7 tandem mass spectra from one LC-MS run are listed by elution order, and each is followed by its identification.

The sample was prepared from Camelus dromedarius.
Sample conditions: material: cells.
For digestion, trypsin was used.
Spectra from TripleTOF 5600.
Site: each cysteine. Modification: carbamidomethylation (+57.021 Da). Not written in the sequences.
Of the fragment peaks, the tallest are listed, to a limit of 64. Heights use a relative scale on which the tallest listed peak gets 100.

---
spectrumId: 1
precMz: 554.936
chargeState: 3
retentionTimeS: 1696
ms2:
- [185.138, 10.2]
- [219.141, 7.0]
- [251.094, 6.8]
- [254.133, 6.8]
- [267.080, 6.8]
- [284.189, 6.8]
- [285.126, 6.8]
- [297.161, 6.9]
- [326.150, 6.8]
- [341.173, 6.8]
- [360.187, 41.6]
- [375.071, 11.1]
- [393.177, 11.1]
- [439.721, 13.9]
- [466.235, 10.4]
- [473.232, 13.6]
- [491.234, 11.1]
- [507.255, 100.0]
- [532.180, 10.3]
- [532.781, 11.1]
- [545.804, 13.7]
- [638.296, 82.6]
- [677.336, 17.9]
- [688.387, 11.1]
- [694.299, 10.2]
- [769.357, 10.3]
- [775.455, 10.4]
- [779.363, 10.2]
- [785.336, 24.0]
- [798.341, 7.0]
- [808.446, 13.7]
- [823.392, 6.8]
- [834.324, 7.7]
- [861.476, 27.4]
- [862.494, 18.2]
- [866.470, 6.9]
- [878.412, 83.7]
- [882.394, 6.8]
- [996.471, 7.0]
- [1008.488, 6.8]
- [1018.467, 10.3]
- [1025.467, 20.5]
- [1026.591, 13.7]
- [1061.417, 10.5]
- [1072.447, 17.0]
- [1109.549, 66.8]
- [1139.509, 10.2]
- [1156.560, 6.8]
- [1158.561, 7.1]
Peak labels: y3 (360.187), y4 (507.255), y4++ (254.133), y5 (638.296), y6 (785.336), y6++ (393.177), b8 (878.412), b8++ (439.721), b9 (1025.467), b10 (1156.560), y7-NH3 (882.394), b9-NH3 (1008.488), b10-NH3 (1139.509), int. THLN (466.235)
Best candidate: AITHLNNNFMFGQR
Conf.: 90%
Runners-up: -
Modified residues: none
Residues whose order the peaks leave open: A1-N8, G12-R14

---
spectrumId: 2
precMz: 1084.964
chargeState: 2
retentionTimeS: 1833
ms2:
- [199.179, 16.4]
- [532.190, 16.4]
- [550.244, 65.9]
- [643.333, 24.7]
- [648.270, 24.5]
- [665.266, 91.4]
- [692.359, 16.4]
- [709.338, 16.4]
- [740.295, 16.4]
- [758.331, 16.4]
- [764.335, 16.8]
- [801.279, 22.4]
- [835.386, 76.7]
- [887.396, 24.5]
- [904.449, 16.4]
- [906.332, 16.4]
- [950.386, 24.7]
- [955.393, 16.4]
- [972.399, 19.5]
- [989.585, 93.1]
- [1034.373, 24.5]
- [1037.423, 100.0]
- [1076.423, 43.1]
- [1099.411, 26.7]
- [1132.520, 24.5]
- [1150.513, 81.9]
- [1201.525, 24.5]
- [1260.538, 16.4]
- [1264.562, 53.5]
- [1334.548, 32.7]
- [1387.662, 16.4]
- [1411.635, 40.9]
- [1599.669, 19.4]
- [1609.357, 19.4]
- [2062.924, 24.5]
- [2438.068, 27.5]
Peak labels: y5 (550.244), y6 (665.266), y7 (764.335), y8 (835.386), y9 (950.386), y10 (1037.423), y11 (1150.513), y12 (1264.562), y13 (1411.635), b7 (758.331), b10 (1132.520), b12 (1334.548), y6-NH3 (648.270), b7-H2O (740.295), b8-H2O (887.396), b11-H2O (1201.525), a2 (199.179), precursor-NH3++ (1076.423)
Best candidate: LLEDGDDFNLSDAVDSSNSR
Conf.: 90%
Runners-up: -
Modified residues: none
Residues whose order the peaks leave open: L1-D7, S16-R20

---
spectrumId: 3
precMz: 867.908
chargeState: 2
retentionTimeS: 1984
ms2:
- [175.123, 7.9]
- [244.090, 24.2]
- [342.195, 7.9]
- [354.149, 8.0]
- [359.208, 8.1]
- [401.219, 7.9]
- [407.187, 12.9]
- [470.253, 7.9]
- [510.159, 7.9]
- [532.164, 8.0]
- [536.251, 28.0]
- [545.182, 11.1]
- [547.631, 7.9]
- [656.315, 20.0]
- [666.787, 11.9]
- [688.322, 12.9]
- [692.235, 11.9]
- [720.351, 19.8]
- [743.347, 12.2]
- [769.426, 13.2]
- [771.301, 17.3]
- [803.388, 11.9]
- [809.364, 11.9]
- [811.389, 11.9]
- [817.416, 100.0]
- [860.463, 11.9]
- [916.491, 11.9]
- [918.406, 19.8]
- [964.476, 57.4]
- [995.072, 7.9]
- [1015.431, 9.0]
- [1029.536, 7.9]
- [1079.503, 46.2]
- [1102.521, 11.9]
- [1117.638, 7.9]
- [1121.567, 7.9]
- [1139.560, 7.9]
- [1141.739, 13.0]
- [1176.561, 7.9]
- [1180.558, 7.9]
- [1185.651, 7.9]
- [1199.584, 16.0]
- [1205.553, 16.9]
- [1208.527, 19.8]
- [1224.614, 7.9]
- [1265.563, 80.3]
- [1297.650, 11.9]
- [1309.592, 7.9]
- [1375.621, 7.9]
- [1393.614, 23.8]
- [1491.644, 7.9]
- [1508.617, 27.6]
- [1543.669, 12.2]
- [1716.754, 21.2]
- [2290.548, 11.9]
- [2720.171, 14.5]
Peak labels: y1 (175.123), y3 (407.187), y4 (536.251), y6 (720.351), y7 (817.416), y8 (964.476), y9 (1079.503), y10 (1208.527), y11 (1265.563), y12 (1393.614), y13 (1508.617), y14++ (811.389), b3 (342.195), b4 (470.253), b6 (656.315), b8 (918.406), b9 (1015.431), b11 (1199.584), y12-H2O (1375.621), y12-H2O++ (688.322), y13-NH3 (1491.644), b14-NH3 (1543.669), int. DQ (244.090)
Best candidate: ILDQGEDFPALEMTR
Conf.: 99%
Runners-up: -
Modified residues: none
Residues whose order the peaks leave open: A10-L11, M13-T14

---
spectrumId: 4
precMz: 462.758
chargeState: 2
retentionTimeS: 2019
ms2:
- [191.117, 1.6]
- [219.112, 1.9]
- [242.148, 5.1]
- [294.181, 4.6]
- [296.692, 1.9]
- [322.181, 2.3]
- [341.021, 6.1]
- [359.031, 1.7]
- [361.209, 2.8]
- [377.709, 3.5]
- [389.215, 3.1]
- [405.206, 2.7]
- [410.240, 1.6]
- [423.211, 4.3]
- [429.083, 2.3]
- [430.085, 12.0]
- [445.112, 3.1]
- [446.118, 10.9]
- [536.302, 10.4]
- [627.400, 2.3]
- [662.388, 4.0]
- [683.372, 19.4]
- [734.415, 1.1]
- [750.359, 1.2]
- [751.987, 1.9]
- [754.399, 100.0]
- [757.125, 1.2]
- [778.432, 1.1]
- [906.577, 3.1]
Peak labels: y2 (294.181), y3 (423.211), y4 (536.302), y5 (683.372), y6 (754.399), y6++ (377.709), b3 (242.148), b4 (389.215), b7 (778.432), y3-H2O (405.206), int. AF-CO (191.117), int. AF (219.112)
Best candidate: GIAFIEFK
Conf.: 99%
Runners-up: -
Modified residues: none
Residues whose order the peaks leave open: G1-I2

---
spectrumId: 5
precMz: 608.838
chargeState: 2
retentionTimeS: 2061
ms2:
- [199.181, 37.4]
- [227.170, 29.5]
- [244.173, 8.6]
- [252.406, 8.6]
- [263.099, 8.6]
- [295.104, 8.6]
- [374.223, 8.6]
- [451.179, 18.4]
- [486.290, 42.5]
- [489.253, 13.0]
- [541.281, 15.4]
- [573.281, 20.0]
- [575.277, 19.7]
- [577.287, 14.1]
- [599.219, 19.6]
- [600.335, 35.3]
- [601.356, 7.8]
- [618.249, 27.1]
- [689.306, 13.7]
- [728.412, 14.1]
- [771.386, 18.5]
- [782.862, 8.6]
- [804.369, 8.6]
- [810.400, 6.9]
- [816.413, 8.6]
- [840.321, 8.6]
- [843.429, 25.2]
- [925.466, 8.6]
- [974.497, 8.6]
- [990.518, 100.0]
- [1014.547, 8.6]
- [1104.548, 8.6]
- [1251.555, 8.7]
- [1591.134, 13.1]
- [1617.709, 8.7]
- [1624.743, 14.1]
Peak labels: y4 (486.290), y6 (728.412), y7 (843.429), y8 (990.518), b2 (227.170), b4 (489.253), b7-H2O (810.400), a2 (199.181), precursor-NH3++ (600.335), int. FD (263.099)
Best candidate: ILFDEIPLEK
Conf.: 90%
Runners-up: -
Modified residues: none
Residues whose order the peaks leave open: E5-I6, P7-K10

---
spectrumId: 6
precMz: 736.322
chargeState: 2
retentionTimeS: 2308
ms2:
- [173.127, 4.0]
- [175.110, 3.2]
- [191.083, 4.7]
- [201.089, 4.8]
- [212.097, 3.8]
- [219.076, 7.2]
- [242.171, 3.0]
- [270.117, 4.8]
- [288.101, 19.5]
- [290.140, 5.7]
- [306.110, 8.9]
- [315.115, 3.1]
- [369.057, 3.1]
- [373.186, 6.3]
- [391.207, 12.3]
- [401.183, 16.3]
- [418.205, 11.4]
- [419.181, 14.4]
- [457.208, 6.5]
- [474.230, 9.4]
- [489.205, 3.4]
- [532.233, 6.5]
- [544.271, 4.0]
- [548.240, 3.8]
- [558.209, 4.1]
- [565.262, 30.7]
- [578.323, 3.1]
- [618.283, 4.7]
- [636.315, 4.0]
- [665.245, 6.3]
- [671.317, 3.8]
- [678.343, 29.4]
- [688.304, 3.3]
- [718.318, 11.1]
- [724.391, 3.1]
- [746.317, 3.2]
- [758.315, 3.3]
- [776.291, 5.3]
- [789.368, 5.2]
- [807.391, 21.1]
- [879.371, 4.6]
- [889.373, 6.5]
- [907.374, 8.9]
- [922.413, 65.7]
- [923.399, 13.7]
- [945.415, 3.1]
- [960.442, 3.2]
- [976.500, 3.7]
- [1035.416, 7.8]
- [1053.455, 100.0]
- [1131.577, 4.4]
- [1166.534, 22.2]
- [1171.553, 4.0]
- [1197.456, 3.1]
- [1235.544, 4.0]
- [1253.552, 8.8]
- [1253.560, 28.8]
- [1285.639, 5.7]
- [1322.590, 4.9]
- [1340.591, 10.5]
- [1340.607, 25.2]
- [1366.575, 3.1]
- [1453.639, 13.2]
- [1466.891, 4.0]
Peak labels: y1 (175.110), y2 (290.140), y3 (418.205), y4 (565.262), y5 (678.343), y6 (807.391), y7 (922.413), y8 (1053.455), y9 (1166.534), y10 (1253.560), y11 (1340.607), b2 (219.076), b3 (306.110), b4 (419.181), b6 (665.245), b8 (907.374), y4-NH3 (548.240), y6-H2O (789.368), y8-H2O (1035.416), y10-H2O (1235.544), y10-H2O++ (618.283), y11-H2O (1322.590), b3-H2O (288.101), b4-H2O (401.183), b7-H2O (776.291), b8-H2O (889.373), a2 (191.083), a8 (879.371)
Best candidate: MSSIMDELFQDR
Conf.: 99%
Runners-up: -
Modified residues: none
Residues whose order the peaks leave open: none

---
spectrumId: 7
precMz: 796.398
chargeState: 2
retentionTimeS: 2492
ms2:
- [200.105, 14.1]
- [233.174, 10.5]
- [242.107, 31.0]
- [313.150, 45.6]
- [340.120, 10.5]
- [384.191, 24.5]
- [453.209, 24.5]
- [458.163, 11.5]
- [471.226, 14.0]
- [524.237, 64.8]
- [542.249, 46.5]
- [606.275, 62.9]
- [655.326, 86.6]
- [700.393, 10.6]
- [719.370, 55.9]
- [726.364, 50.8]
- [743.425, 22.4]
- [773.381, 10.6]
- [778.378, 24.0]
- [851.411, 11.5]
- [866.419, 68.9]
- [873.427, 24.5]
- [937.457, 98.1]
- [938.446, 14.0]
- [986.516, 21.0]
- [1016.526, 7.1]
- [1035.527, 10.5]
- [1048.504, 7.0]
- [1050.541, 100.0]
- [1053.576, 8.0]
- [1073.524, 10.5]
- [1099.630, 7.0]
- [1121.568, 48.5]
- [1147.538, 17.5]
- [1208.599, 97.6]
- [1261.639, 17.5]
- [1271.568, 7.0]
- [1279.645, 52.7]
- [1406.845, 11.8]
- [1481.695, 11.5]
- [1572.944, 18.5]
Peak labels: y5 (606.275), y6 (719.370), y7 (866.419), y8 (937.457), y9 (1050.541), y10 (1121.568), y11 (1208.599), y12 (1279.645), b3 (242.107), b4 (313.150), b5 (384.191), b6 (471.226), b7 (542.249), b8 (655.326), b9 (726.364), b10 (873.427), b11 (986.516), b12 (1073.524), y12-H2O (1261.639), b6-H2O (453.209), b7-H2O (524.237), y8 isotope (938.446)
Best candidate: [Acetyl]-AAGAASALAFLSQESR
Conf.: 99%
Runners-up: -
Modified residues: acetylation on the N-terminus
Residues whose order the peaks leave open: A1-G3, Q13-R16